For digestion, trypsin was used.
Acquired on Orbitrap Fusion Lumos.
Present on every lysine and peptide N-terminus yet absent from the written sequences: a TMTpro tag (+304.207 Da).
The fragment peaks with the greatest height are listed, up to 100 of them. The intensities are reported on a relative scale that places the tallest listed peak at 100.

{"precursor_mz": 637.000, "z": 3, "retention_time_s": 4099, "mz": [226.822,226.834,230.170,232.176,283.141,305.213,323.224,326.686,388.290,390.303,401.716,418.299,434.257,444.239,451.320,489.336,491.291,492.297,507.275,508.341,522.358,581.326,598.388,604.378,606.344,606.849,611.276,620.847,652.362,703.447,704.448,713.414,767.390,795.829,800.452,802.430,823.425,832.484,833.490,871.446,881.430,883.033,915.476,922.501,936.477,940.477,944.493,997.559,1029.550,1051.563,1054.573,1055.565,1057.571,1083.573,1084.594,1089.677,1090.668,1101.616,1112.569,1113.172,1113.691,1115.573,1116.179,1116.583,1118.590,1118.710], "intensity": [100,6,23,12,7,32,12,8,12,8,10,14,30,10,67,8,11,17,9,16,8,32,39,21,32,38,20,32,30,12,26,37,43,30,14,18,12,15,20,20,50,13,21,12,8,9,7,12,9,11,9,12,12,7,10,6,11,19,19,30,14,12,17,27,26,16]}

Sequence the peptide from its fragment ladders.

The precursor has m/z 637.000 and charge 3+, which gives a neutral mass of 1907.978 Da.

y series (read from the C-terminus; start 19.018, water plus a proton):
y1 451.320: +432.302 = K(+304.21)
y2 598.388: +147.068 = F
y3 713.414: +115.026 = D
y4 800.452: +87.038 = S
y5 915.476: +115.024 = D
End of the y ladder to MH+: 993.51 = residues left unassigned

b ions, from the N-terminus, starting at a proton (1.007):
b1 434.257: +433.250 = E with the terminal +304.21
b2 581.326: +147.069 = F
b3 652.362: +71.036 = A
b4 767.390: +115.028 = D
b5 881.430: +114.040 = N

Between the cleavages of b 881.430 and y 915.476, by the precursor mass: 113.09 = L/I

We match the spectrum to EFADNLDSDFK, calculated mass 1907.976 Da. Caveat: nothing in these steps tells L from I.

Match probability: 0.99
Fragment assignments: 305.213 cleaved tag | 434.257 b1 | 451.320 y1 | 581.326 b2 | 598.388 y2 | 652.362 b3 | 713.414 y3 | 767.390 b4 | 800.452 y4 | 881.430 b5 | 915.476 y5